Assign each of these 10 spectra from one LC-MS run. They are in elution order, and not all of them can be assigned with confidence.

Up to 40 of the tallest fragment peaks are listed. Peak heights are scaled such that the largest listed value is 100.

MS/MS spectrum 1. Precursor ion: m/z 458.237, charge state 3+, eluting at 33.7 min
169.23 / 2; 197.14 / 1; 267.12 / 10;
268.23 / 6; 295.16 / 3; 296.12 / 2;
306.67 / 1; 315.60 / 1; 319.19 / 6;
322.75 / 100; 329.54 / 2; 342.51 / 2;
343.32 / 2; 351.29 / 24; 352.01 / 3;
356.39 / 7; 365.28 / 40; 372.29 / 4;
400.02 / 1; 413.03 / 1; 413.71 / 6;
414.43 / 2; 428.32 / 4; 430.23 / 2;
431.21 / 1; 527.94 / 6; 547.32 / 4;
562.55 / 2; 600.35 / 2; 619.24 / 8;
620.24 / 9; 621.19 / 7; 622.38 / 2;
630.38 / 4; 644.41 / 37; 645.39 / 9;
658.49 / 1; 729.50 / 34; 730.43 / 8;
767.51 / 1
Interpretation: ARN[Deamidated]TWVPVEGSR - fairly high
Molecular formula: C59H93N19O19; Calculated mass: 1371.6895 Da; Matched intensity: 72%; Measured neutral mass: 1371.689 Da
Fragment ions: 319.19 (y3+) | 322.75 (y6++) | 356.39 (b6-H2O++) | 365.28 (b6++) | 372.29 (y7++) | 413.71 (b7++) | 527.94 (b9++) | 547.32 (y5+) | 630.38 (b5+) | 644.41 (y6+) | 645.39 (y6+ iso1) | 729.50 (b6+) | 730.43 (b6+ iso1)

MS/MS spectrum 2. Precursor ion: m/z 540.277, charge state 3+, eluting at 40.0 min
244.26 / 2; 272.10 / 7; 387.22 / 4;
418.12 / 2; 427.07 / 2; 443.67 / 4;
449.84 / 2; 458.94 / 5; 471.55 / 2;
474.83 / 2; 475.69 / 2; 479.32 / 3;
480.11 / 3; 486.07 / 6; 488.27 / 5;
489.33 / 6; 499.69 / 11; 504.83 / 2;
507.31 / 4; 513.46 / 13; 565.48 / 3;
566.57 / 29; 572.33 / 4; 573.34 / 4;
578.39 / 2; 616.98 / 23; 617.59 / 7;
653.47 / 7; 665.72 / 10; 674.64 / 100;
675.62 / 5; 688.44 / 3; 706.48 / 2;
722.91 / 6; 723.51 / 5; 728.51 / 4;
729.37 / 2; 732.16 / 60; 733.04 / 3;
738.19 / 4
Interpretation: [Carbamidomethyl]-VDDTSSAFITPRPR - fairly high
Molecular formula: C69H111N21O24; Calculated mass: 1617.8111 Da; Matched intensity: 60%; Measured neutral mass: 1617.809 Da
Fragment ions: 387.22 (b3+) | 479.32 (y8++) | 566.57 (y10++) | 616.98 (y11++) | 674.64 (y12++ or b12++) | 732.16 (y13++)

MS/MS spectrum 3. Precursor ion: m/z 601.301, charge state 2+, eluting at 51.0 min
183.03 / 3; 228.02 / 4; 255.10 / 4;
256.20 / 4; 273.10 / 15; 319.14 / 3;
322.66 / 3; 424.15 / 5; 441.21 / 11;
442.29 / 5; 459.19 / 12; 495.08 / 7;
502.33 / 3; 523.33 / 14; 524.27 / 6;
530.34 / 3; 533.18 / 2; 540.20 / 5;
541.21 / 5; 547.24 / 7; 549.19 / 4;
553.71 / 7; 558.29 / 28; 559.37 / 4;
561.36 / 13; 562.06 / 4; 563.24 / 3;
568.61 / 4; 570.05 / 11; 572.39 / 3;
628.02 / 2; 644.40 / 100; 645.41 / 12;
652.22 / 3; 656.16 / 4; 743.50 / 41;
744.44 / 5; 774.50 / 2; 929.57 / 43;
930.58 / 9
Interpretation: [Carbamidomethyl]-NTWVPVEGSR - low
Measured neutral mass: 1200.587 Da
Fragment ions: 255.10 (b2-H2O+) | 273.10 (b2+) | 319.14 (y3+) | 322.66 (y6++) | 441.21 (b3-H2O+) | 459.19 (b3+) | 540.20 (b4-H2O+) | 541.21 (b4-NH3+) | 547.24 (y5+) | 558.29 (b4+) | 559.37 (b4+ iso1) | 644.40 (y6+) | 645.41 (y6+ iso1) | 743.50 (y7+) | 744.44 (y7+ iso1) | 929.57 (y8+) | 930.58 (y8+ iso1)

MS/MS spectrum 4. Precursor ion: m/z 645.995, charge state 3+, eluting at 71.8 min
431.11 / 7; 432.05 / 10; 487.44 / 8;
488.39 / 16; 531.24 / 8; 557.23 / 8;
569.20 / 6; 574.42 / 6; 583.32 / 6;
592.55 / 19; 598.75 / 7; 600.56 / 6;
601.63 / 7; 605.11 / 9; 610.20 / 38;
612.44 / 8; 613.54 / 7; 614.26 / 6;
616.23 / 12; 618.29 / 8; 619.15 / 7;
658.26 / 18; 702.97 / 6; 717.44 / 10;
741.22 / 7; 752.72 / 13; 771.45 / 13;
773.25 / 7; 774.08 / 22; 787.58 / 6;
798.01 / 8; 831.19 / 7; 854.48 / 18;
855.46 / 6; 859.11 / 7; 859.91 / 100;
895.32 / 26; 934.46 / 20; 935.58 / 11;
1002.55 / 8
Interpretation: FAGDDRNLIYITC[Carbamidomethyl]HLK - low; or FAGDNRN[Deamidated]LIYITC[Carbamidomethyl]HLK - very low; or FAGDN[Deamidated]RNLIYITC[Carbamidomethyl]HLK - very low
Measured neutral mass: 1934.963 Da
Fragment ions (best match): 557.23 (y4+) | 583.32 (b10++) | 658.26 (y5+) | 771.45 (y6+) | 859.91 (y14++) | 895.32 (b15++ or y15++) | 934.46 (y7+) | 935.58 (y7+ iso1) | 1002.55 (b9+)

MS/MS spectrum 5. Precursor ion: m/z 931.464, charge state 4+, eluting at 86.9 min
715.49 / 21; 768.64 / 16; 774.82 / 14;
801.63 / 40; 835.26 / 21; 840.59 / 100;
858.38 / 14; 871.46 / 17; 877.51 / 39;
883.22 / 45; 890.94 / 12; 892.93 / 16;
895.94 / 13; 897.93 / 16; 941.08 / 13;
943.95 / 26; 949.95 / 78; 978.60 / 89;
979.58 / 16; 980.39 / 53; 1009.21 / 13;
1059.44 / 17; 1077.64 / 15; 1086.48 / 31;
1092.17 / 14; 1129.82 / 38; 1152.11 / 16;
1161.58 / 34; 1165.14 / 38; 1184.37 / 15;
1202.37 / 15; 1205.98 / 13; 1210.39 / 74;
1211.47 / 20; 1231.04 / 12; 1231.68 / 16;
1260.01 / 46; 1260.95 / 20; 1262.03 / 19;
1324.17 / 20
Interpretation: [Carbamidomethyl]-HSSLNAAHNTVTFAAGLHEC[Carbamidomethyl]GSVVQVTPDTLIYR - very low; or HSSLNAAHNTVTFAAGLH[Carbamidomethyl]EC[Carbamidomethyl]GSVVQVTPDTLIYR - very low; or HSSLNAAH[Carbamidomethyl]NTVTFAAGLHEC[Carbamidomethyl]GSVVQVTPDTLIYR - very low; or H[Carbamidomethyl]SSLNAAHNTVTFAAGLHEC[Carbamidomethyl]GSVVQVTPDTLIYR - very low
The site of the modification is ambiguous.
Measured neutral mass: 3721.827 Da
Fragment ions (best match): 715.49 (y19+++) | 858.38 (b8-NH3+) | 877.51 (y7+) | 943.95 (b18++) | 978.60 (y8+) | 979.58 (y8+ iso1) | 1077.64 (y9+) | 1210.39 (b23++) | 1260.01 (b24++)

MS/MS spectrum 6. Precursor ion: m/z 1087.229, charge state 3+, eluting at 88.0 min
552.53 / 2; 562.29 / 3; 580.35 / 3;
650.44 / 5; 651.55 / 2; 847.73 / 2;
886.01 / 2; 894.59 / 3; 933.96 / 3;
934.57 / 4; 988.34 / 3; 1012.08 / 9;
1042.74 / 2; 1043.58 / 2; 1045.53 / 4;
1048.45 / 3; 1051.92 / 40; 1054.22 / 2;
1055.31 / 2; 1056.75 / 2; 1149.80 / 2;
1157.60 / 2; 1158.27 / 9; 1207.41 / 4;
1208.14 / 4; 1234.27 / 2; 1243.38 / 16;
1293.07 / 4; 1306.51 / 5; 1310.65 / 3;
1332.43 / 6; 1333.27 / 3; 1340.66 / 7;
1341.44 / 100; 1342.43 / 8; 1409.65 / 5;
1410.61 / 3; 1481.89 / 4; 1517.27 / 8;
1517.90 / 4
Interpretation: [Carbamidomethyl]-AVAGSHPVAVQC[Carbamidomethyl]QEAQLVVTVHRDLFGTGR - very low; or AVAGSH[Carbamidomethyl]PVAVQC[Carbamidomethyl]QEAQLVVTVHRDLFGTGR - very low
The site of the modification is ambiguous.
Measured neutral mass: 3258.665 Da
Fragment ions (best match): 562.29 (b6-H2O+) | 580.35 (b6+) | 650.44 (y6+) | 651.55 (y6+ iso1) | 1051.92 (b20++) | 1157.60 (y10+) | 1207.41 (y21++) | 1517.27 (y28++)

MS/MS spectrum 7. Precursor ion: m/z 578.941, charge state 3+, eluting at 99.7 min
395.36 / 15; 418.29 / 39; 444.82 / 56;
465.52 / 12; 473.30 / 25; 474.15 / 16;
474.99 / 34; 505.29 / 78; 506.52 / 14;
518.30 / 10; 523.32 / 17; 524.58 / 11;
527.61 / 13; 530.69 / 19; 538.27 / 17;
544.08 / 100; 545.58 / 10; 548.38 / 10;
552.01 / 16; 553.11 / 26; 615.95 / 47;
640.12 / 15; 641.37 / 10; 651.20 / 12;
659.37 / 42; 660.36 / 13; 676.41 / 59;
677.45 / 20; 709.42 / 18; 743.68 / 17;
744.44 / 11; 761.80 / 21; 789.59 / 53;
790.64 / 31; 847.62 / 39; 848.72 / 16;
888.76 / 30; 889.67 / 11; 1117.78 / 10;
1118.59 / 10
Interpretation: unidentified
Measured neutral mass: 1733.801 Da

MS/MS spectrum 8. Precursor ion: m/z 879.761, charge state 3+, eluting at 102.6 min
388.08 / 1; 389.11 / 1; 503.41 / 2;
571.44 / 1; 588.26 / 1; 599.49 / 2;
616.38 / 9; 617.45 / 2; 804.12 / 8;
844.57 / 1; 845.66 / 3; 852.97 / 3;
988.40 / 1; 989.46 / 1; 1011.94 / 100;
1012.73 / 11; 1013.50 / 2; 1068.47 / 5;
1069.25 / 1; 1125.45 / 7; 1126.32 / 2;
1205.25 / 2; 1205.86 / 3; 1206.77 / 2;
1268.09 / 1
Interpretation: N[Deamidated]LC[Carbamidomethyl]NIPC[Carbamidomethyl]SALLSSDITASVNC[Carbamidomethyl]AKK - low; or NLC[Carbamidomethyl]N[Deamidated]IPC[Carbamidomethyl]SALLSSDITASVNC[Carbamidomethyl]AKK - very low; or NLC[Carbamidomethyl]NIPC[Carbamidomethyl]SALLSSDITASVN[Deamidated]C[Carbamidomethyl]AKK - very low
The site of the modification is ambiguous.
Measured neutral mass: 2636.261 Da
Fragment ions (best match): 503.41 (b4+) | 616.38 (b5+) | 617.45 (b5+ iso1) | 804.12 (y15++ or y22+++) | 1011.94 (y19++) | 1068.47 (y20++) | 1125.45 (y21++) | 1205.25 (y22++)

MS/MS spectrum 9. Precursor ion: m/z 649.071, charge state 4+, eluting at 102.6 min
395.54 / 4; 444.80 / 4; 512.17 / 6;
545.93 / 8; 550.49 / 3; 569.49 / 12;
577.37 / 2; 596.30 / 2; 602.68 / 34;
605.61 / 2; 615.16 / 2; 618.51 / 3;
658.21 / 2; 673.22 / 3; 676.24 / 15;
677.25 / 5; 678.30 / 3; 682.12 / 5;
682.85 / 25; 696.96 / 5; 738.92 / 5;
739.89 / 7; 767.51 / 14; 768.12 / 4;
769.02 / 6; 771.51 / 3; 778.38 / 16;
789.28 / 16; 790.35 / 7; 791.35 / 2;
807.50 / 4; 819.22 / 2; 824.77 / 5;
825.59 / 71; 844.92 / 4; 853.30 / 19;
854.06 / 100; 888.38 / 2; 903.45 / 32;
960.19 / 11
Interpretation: C[Propionamide]SDEAVLVGDGLSWGRFGPWSKR - medium
Measured neutral mass: 2592.255 Da
Fragment ions: 545.93 (y9++) | 569.49 (y15+++) | 577.37 (b5+) | 602.68 (y16+++) | 658.21 (b6-H2O+) | 676.24 (b6+) | 677.25 (b6+ iso1) | 682.85 (y11++) | 738.92 (y12++) | 767.51 (y13++) | 778.38 (y21+++) | 789.28 (b7+) | 790.35 (b7+ iso1) | 853.30 (y15++) | 888.38 (b8+) | 903.45 (y16++)

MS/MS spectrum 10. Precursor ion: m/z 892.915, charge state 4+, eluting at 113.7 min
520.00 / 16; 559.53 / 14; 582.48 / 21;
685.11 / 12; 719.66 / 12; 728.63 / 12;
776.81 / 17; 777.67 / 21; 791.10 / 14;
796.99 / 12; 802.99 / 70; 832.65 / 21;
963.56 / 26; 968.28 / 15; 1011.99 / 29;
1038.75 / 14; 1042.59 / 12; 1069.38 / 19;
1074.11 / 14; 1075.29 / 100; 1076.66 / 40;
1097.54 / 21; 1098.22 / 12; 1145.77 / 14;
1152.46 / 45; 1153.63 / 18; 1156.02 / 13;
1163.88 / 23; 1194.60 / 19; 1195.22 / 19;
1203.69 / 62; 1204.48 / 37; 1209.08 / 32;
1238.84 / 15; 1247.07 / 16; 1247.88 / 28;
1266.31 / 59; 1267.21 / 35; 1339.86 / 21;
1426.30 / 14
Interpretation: LFVDSC[Carbamidomethyl]VAALSPDGDSSPHYAIIDFN[Deamidated]GC[Carbamidomethyl]LVDGR - medium
Measured neutral mass: 3567.631 Da
Fragment ions: 520.00 (y9++) | 559.53 (y5+) | 719.66 (y6+) | 802.99 (y22+++) | 963.56 (b9+) | 968.28 (y17++) | 1038.75 (y9+) | 1069.38 (y19++) | 1076.66 (b10+) | 1097.54 (y20++) | 1145.77 (b11-H2O+) | 1152.46 (b22++) | 1163.88 (b11+) | 1194.60 (y22-H2O++) | 1203.69 (y22++) | 1247.07 (y23++) | 1266.31 (b24++)

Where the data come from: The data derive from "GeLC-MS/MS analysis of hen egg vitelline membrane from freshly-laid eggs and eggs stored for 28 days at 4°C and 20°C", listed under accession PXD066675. Taxonomy: Gallus gallus. Sample details: strain: Lohmann Tradition laying hens; material: egg vitelline membrane; time: 28 days storage; treatment: storage at 4 °C. Digestion of the proteins employed trypsin. Spectrometer: LTQ Orbitrap Velos. Low-resolution MS/MS; allow 0.5 m/z on fragment masses.